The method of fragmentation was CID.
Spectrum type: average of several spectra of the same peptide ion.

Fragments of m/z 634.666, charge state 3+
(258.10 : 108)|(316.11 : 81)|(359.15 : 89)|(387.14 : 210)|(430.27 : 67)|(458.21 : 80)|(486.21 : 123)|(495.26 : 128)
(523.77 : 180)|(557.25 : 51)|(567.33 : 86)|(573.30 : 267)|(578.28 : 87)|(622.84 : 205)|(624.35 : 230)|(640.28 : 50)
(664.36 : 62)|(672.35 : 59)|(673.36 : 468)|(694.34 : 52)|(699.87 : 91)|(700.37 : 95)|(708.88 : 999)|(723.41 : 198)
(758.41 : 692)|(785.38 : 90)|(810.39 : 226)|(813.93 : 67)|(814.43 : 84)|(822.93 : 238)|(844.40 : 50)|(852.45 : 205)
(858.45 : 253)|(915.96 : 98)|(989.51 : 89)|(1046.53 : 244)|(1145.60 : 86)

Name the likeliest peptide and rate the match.
ADAEVATVVGHEVGHAIAR - 99%

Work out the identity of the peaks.
m/z 258.10: b3
m/z 316.11: internal DAE
m/z 359.15: a4
m/z 387.14: b4
m/z 430.27: y4
m/z 458.21: a5
m/z 486.21: b5
m/z 495.26: y9^2+
m/z 523.77: y10^2+
m/z 557.25: b6
m/z 567.33: y5
m/z 573.30: y11^2+
m/z 622.84: y12^2+
m/z 624.35: y6
m/z 640.28: b7-H2O
m/z 664.36: y13-H2O^2+
m/z 673.36: y13^2+
m/z 699.87: y14-H2O^2+
m/z 700.37: y14-H2O^2+ isotope
m/z 708.88: y14^2+
m/z 723.41: y7
m/z 758.41: y15^2+
m/z 813.93: y16-H2O^2+
m/z 814.43: y16-H2O^2+ isotope
m/z 822.93: y16^2+
m/z 852.45: y8
m/z 858.45: y17^2+
m/z 915.96: y18^2+
m/z 989.51: y9
m/z 1046.53: y10
m/z 1145.60: y11

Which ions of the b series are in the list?
b3, b4, b5 and b6.